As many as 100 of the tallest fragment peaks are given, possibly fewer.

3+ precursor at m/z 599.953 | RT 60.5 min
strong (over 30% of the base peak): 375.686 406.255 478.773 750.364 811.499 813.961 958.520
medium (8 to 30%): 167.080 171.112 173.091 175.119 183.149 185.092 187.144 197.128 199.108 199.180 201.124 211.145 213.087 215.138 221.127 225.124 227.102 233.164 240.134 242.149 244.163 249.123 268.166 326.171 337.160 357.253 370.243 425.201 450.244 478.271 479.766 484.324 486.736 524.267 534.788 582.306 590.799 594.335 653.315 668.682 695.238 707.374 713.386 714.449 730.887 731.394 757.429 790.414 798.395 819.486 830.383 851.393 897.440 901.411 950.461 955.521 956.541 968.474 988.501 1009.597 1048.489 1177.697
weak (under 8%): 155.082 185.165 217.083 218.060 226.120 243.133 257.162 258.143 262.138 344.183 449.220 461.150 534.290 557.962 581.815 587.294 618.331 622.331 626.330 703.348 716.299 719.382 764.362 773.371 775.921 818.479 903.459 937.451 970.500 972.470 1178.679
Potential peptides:
- KQLGC[Carbamidomethyl]QDAFPEVYDK [very high]
Molecular formula: C79H120N20O26S
Intensity explained: 25%
Backbone bonds with an ion: 10 of 14
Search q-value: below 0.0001
Protein match: Delta(24)-sterol reductase (Dhcr24, A0A8C2N0T1)
Protein positions: 495-509
Protein's organism: Cricetulus griseus
Interpreted peaks: 750.364 (y6) | 375.686 (y6 2+) | 901.411 (b8) | 897.440 (y7) | 524.267 (y4) | 830.383 (b7) | 425.201 (y3) | 326.171 (internal PEV) | 950.461 (y8-H2O) | 653.315 (y5) | 240.134 (b2-NH3) | 968.474 (y8) | 1048.489 (b9) | 370.243 (b3) | 449.220 (y7 2+) | 257.162 (b2) | 262.138 (y2) | 587.294 (b5)
Probable co-eluting peptide: ATLAQHPAPTPLANAVVK, charge 3, m/z 600.34; its peaks: 173.091 (b2) | 622.331 (b6) | 714.449 (y7) | 719.382 (b7) | 790.414 (b8) | 811.499 (y8) | 1009.597 (y10) | 1177.697 (y12)

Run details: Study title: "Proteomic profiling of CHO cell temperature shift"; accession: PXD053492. Species: Cricetulus griseus. Sample details: strain: CHO-K1 (monoclonal antibody producing); material: cells; medium: SFM-II; treatment: temperature shift to 31 °C. The digestion used trypsin. Note that the data were acquired on Orbitrap Eclipse with HCD fragmentation.